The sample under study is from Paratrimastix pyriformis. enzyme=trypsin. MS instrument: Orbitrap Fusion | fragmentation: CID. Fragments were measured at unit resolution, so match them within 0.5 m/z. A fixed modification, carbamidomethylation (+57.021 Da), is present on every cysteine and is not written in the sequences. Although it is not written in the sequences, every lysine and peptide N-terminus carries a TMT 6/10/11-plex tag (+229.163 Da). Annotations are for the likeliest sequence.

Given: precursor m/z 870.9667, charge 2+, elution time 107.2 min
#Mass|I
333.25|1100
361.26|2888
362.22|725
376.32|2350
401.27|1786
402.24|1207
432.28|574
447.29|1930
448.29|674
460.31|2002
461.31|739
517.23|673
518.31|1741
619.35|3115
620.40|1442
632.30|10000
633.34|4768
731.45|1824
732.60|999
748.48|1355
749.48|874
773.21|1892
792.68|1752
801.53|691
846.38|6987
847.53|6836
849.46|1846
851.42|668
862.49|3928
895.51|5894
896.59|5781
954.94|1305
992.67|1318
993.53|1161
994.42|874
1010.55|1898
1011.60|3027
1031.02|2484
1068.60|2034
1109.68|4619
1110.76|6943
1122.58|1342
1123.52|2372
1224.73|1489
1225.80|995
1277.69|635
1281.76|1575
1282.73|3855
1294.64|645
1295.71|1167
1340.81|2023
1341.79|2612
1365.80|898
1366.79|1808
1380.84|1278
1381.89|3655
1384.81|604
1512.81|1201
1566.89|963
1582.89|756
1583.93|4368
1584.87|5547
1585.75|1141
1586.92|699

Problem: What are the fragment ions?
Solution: b4 = 632.30, b6 = 846.38, y6 = 895.51, b4 isotope = 633.34, y8 = 1109.68, y4 = 619.35, b1 = 361.26, y1 = 376.32, b2 = 460.31, y2 = 447.29, y7 = 1010.55, b5 = 731.45, y3 = 518.31, y10 = 1281.76, y9 = 1224.73, y4 isotope = 620.40, y5 = 748.48, b8 = 1122.58, y11 = 1380.84, a1 = 333.25, b5 isotope = 732.60, y9 isotope = 1225.80, b11 = 1365.80, b2 isotope = 461.31, b1 isotope = 362.22, b3 = 517.23, b10 = 1294.64, b10-17 = 1277.69, a2 = 432.28

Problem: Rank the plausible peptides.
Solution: MVGDVDFETAAK [confident]

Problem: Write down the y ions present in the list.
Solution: y1, y2, y3, y4, y5, y6, y7, y8, y9, y10 and y11.

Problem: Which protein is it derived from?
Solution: Bifunctional protein FolD 2 (PAPYR_3253, A0ABQ8USU7), residues 258 to 269.